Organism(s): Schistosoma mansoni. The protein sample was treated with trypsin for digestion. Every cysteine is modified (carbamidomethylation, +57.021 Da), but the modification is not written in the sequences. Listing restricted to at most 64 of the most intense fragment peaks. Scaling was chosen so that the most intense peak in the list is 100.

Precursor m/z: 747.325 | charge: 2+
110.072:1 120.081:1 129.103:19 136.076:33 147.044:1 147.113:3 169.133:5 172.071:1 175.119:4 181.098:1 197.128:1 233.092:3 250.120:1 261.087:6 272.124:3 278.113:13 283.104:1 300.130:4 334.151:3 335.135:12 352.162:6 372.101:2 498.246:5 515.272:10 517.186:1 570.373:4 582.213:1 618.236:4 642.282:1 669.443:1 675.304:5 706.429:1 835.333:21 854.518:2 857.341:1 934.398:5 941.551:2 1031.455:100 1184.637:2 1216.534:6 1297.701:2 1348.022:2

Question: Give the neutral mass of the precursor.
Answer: 1492.635 Da, where the mass equals 2 times (m/z − 1.00728).

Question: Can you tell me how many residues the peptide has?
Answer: 12 residues in total.

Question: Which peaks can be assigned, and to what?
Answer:
* 175.119 = y1 +R
* 515.272 = y4 +PGW
* 675.304 = y5 +C
* 835.333 = y6 +C
* 934.398 = y7 +V
* 1031.455 = y8 +P
* 1216.534 = y10 +GQ
* 278.113 = b2 +YN
* 335.135 = b3 +G
* 498.246 = y4-NH3
* 261.087 = b2-NH3
* 642.282 = b6-NH3
* 250.120 = a2
* 169.133 = int(PV-CO)
* 172.071 = int(NG)
* 197.128 = int(PV)
* 300.130 = int(NGQ)
* 517.186 = int(PVCC)
* 136.076 = immonium Y

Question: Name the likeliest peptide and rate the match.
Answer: YNGQPVCCPGWR [secure]

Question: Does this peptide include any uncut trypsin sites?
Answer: No.

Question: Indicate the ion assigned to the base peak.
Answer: Ion y8 is the peak at m/z 1031.455: the last 8 residues (PVCCPGWR), charge 1+.

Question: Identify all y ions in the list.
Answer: y1, y4, y5, y6, y7, y8 and y10.

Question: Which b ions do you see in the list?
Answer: b2 and b3.